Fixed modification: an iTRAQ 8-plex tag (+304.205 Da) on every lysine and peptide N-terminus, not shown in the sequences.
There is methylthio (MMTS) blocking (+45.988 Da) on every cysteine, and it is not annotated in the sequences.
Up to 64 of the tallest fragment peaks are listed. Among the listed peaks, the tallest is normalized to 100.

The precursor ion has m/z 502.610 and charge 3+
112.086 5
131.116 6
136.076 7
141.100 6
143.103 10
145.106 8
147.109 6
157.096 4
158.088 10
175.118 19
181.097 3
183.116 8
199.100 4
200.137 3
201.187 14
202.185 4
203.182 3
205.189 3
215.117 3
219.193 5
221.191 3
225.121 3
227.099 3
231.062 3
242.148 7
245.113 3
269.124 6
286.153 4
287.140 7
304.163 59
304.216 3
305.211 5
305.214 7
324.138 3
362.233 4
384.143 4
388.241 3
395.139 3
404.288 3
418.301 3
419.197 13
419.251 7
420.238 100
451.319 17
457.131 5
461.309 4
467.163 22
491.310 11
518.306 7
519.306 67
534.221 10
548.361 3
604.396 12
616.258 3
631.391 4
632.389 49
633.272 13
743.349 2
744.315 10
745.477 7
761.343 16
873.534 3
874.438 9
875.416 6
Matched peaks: 175.118 = y1 | 304.163 = y2 | 419.197 = y3 | 534.221 = y4 | 633.272 = y5 | 761.343 = y6 | 874.438 = y7 | 420.238 = b1 | 519.306 = b2 | 632.389 = b3 | 745.477 = b4 | 873.534 = b5 | 286.153 = y2-H2O | 287.140 = y2-NH3 | 616.258 = y5-NH3 | 744.315 = y6-NH3 | 491.310 = a2 | 604.396 = a3 | 231.062 = internal-DD | 242.148 = internal-LQ | 112.086 = R-NH3 immonium | 305.211 = cleaved tag
Interpretation: DVLLQVDDER
Confidence: 0.99
Modified residues: only the fixed ones | Organism: Homo sapiens

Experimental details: Taxon: Homo sapiens. Sample conditions: strain: Calu-3; material: cells. Protease for the digest: trypsin. The experiment used TripleTOF 5600 as its mass spectrometer.